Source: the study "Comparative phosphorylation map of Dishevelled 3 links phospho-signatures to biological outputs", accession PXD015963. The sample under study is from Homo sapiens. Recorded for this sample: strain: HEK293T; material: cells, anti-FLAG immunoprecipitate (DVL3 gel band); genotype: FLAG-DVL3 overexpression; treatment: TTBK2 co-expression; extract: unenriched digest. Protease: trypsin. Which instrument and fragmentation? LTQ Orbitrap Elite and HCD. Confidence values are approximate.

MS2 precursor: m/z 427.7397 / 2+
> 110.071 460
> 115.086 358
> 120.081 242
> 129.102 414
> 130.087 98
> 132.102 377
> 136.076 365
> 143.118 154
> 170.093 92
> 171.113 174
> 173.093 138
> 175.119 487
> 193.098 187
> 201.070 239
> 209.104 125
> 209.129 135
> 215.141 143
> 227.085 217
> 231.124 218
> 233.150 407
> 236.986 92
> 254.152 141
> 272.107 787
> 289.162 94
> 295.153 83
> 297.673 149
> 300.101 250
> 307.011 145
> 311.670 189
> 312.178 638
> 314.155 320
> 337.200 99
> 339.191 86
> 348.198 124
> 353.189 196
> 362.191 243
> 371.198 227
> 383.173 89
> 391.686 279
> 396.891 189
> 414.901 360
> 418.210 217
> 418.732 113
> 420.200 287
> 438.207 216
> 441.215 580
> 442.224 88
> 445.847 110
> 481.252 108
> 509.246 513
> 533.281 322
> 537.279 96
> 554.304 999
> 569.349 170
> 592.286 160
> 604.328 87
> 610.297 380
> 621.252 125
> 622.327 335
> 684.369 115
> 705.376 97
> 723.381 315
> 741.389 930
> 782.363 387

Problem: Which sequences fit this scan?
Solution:
1. LGDKHATL - fairly confident, 95%

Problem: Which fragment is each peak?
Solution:
* 741.389 = y7
* 110.071 = immonium H
* 233.150 = y2
* 132.102 = y1
* 622.327 = b6
* 533.281 = b5-H2O
* 723.381 = b7
* 362.191 = b7++
* 371.198 = y7++
* 438.207 = internal GDKH
* 353.189 = b7-H2O++
* 311.670 = b6++
* 171.113 = b2
* 143.118 = a2
* 215.141 = y2-H2O
* 684.369 = y6
* 418.732 = parent-H2O++
* 337.200 = internal KHA
* 705.376 = b7-H2O
* 604.328 = b6-H2O

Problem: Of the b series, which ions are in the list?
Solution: b2, b6 and b7.

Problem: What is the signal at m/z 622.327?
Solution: The peak at m/z 622.327 is assigned to b6, which represents the first 6 residues (LGDKHA), charge 1+.

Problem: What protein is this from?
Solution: Transcription intermediary factor 1-beta (TRIM28, Q13263), residues 263 to 270.

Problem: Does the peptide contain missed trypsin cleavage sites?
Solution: Yes; the enzyme missed 1, after K4.